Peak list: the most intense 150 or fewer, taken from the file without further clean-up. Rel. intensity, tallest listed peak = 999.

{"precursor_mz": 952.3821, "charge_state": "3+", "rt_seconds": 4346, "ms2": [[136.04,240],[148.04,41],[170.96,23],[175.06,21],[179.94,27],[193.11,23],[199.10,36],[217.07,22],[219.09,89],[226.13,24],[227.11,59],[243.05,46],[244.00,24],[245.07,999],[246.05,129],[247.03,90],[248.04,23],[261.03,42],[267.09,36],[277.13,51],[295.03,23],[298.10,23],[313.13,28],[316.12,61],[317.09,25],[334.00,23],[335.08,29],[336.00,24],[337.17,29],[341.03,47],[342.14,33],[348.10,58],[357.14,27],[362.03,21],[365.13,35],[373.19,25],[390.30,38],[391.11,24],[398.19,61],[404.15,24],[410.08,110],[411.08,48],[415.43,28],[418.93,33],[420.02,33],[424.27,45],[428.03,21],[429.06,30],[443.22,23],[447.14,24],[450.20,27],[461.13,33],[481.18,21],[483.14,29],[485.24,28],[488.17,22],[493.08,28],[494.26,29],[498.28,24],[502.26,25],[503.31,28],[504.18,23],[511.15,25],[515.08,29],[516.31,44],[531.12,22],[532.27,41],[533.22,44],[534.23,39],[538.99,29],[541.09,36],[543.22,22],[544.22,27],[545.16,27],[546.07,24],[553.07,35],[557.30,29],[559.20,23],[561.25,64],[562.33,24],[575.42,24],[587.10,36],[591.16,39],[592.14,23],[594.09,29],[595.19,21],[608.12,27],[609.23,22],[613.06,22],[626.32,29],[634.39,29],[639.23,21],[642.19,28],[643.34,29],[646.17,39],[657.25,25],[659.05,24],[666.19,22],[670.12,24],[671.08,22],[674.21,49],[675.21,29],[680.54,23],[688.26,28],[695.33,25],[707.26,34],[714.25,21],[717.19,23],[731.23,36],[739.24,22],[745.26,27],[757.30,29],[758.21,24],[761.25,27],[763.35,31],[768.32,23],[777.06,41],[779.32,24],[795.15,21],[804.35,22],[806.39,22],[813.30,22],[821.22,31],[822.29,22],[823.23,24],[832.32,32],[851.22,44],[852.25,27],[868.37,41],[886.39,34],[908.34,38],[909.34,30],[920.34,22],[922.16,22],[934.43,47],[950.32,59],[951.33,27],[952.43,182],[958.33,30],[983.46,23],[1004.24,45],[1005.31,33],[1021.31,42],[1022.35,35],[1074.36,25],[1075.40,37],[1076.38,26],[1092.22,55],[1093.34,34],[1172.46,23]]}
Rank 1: DMYMESEGGDGYLAPENGYLM[Oxidation]EAAPE
Reliability: probable
Close rivals: none
Mods: oxidation on M21
Theoretical neutral mass: 2854.1296 Da
Share of listed intensity explained: 25%
Cleavages seen: 5 of 25
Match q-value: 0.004
Protein's organism: Homo sapiens
Interpreted peaks: immonium Y = 136.04 | y1 = 148.04 | a2 = 219.09 | y2 = 245.07 | y3 = 316.12 | b3 = 410.08 | b6 = 757.30

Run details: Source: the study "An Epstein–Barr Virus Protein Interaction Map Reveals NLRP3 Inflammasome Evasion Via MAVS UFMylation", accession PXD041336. The sample was obtained from Homo sapiens. P3HR-1 ZHT/RHT cells induced lytic (4HT, sodium butyrate, 24 h) plus doxycycline bait induction 15 h; NP40 lysis, anti-HA agarose IP, HA peptide elution, TCA precipitation, trypsin digestion, C18; nanoLC 75 cm column, Orbitrap Fusion Lumos DDA, HCD ion-trap MS2, label-free. Experimental condition: strain: P3HR-1 ZHT/RHT (Burkitt lymphoma B cell line, type II EBV); material: cells; genotype: doxycycline-inducible HA-tagged EBV ORF; treatment: lytic induction (4-hydroxytamoxifen 400 nM and sodium butyrate 500 µM) plus doxycycline 5 µg/ml bait induction; time: 24 h lytic induction, 15 h doxycycline; medium: RPMI-1640 with 10% FBS; extract: anti-HA affinity purification, HA peptide elution. The peptides result from digestion with trypsin. The peptide ions were fragmented by HCD; the mass spectrometer was Orbitrap Fusion Lumos. Expect fragment mass errors of up to 0.5 m/z.